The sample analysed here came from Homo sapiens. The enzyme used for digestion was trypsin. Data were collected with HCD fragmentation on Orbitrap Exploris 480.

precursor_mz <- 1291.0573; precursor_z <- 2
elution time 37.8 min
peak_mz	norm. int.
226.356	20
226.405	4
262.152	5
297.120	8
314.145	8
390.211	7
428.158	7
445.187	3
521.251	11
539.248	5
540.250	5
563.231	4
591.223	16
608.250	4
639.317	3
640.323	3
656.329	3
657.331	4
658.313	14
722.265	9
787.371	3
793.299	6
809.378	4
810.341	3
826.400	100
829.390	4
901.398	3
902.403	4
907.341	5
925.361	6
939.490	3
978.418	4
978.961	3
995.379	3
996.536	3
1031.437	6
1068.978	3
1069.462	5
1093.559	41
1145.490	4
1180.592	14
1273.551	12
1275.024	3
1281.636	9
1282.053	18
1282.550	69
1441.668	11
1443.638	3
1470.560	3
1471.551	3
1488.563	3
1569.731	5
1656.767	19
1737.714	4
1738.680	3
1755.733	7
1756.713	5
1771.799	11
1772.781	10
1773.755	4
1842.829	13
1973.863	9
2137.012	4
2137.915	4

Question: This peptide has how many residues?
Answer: 23 amino acid residues.

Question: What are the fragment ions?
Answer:
262.152 y2 +SR
390.211 y3 +Q
521.251 y4 +M
658.313 y5 +H
826.400 y7 +PA
939.490 y8 +I
1093.559 y10 +PG
1180.592 y11 +S
1281.636 y12 +T
1441.668 y13 +C(+57.02)
1569.731 y14 +Q
1656.767 y15 +S
1771.799 y16 +D
1842.829 y17 +A
1973.863 y18 +M
1068.978 y19++ +Y
314.145 b3 +QGQ
445.187 b4 +M
608.250 b5 +Y
810.341 b7 +MA
925.361 b8 +D
1488.563 b13
1755.733 b16 +PGI
809.378 y7-NH3
978.418 y18-H2O++
297.120 b3-NH3
428.158 b4-NH3
591.223 b5-NH3
722.265 b6-NH3
793.299 b7-NH3
907.341 b8-H2O
995.379 b9-NH3
1470.560 b13-H2O
1471.551 b13-NH3
1737.714 b16-H2O
1738.680 b16-NH3
1282.053 precursor-H2O++
1282.550 precursor-NH3++

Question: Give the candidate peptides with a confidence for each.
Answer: QGQMYMADSQC(+57.02)TSPGIPAHMQSR [near certain, 99%]

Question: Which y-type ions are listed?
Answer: y2, y3, y4, y5, y7, y8, y10, y11, y12, y13, y14, y15, y16, y17, y18 and y19.

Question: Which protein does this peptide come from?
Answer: Uveal autoantigen with coiled-coil domains and ankyrin repeats (UACA, Q9BZF9), residues 398 to 420.

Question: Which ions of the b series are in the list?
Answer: b3, b4, b5, b7, b8, b13 and b16.